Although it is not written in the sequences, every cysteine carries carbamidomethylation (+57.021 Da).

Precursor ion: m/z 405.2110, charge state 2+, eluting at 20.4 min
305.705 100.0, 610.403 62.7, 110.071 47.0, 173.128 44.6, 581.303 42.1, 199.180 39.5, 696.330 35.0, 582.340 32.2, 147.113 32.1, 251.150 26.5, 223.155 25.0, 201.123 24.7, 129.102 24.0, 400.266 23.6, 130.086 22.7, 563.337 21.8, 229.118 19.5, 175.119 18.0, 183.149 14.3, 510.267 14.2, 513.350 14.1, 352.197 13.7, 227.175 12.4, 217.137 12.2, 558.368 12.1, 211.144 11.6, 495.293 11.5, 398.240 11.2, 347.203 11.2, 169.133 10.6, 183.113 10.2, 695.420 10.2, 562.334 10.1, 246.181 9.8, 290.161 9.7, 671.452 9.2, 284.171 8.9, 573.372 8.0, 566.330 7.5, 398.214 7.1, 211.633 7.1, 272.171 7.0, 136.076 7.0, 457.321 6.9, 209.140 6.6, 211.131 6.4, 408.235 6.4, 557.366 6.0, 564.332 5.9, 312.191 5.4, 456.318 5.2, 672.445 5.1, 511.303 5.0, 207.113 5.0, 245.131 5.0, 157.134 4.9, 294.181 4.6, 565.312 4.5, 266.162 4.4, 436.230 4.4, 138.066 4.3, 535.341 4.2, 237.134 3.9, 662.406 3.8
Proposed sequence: LDAYTAR - very strong
Modifications: none | Elemental formula: C35H56N10O12 | Share of listed intensity explained: 17% | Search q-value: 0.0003 | From protein: mitochondrial processing peptidase (A0A0F7SIP6) | Species: Phaffia rhodozyma | Measured neutral mass: 808.407 Da | Order taken from the database: T5-A6
Peak identities:
- 175.119: y1
- 347.203: y3
- 510.267: y4
- 581.303: y5
- 696.330: y6
- 229.118: b2
- 201.123: a2
- 136.076: Imm-Y
Probable second peptide in the scan: HITPLVK/2 at m/z 404.26, with y1 147.113, y2 246.181, b2 251.150, b3 352.197, y4 456.318, y5 557.366, b5 562.334

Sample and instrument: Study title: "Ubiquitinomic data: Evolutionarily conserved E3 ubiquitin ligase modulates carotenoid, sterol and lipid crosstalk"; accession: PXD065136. This sample is of Phaffia rhodozyma origin. Sample conditions: strain: CBS 6938; material: cells; time: 12 h culture; extract: K-ε-GG ubiquitin remnant peptide enrichment. The sample was digested using trypsin. Instrument used: Q Exactive HF-X. Fragmentation used: HCD.